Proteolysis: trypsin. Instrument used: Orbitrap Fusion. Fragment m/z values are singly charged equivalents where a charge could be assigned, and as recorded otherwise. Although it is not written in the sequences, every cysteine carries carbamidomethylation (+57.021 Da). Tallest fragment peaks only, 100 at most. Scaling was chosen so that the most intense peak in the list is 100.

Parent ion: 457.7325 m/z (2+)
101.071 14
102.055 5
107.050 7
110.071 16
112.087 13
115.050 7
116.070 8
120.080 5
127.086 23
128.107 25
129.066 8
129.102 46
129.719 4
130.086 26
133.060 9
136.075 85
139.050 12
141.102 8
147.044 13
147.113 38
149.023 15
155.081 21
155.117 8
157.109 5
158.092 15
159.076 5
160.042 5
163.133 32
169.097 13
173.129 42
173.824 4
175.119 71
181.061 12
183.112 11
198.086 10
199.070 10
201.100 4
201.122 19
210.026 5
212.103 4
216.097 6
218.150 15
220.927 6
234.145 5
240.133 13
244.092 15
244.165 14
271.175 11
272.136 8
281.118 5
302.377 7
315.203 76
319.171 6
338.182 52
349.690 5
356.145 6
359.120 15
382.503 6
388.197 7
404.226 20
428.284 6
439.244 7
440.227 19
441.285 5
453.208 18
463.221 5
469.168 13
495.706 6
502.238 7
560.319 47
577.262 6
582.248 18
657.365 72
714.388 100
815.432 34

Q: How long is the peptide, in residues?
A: Residues: 8.

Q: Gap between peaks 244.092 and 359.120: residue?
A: The spacing comes out at 115.028. That corresponds to aspartate (D), residue mass 115.027.

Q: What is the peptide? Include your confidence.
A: QDDQLPAK, probability 0.99

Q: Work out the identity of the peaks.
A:
a1: 101.071
y1-H2O: 129.102
y1-NH3: 130.086
y1: 147.113
y2-NH3: 201.122
a2: 216.097
y2: 218.150
b2: 244.092
y3: 315.203
b3: 359.120
y4: 428.284
b4-H2O: 469.168
b5-H2O: 582.248

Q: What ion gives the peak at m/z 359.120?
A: m/z 359.120 is b3: the first 3 residues (QDD), charge 1+.

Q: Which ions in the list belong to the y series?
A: y1, y2, y3 and y4.

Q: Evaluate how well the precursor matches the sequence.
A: Using the theoretical m/z of 457.7325, one obtains an error of -0.1 ppm.